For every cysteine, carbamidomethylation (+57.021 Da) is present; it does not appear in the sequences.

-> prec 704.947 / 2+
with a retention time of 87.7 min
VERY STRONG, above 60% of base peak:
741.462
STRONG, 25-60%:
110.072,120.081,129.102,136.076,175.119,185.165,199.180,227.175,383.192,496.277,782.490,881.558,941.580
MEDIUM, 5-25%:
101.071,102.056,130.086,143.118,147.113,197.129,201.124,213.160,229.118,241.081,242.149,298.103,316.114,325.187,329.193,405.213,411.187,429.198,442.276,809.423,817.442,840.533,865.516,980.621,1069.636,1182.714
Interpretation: LLLQTVPVVLTGR
Confidence: very strong
Lower-ranked matches: none close
Modified residues: none | Monoisotopic mass: 1407.8813 Da | Matched intensity: 33% | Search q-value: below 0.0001 | From protein: Bacterial sugar transferase (MXAN_7415, Q1CVQ2) | Protein's organism: Myxococcus xanthus | Observed mass: 1407.879 Da | Order taken from the database: P7-G12
Explained peaks: 175.119 = y1 | 741.462 = y7 | 840.533 = y8 | 941.580 = y9 | 1069.636 = y10 | 1182.714 = y11 | 227.175 = b2 | 199.180 = a2 | 101.071 = immonium Q

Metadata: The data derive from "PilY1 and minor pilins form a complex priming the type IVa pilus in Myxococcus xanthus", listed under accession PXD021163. Species: Myxococcus xanthus DK 1622. Conditions of this sample: strain: DK1622 derivative. Digestion was done with trypsin. These spectra were measured on Q Exactive.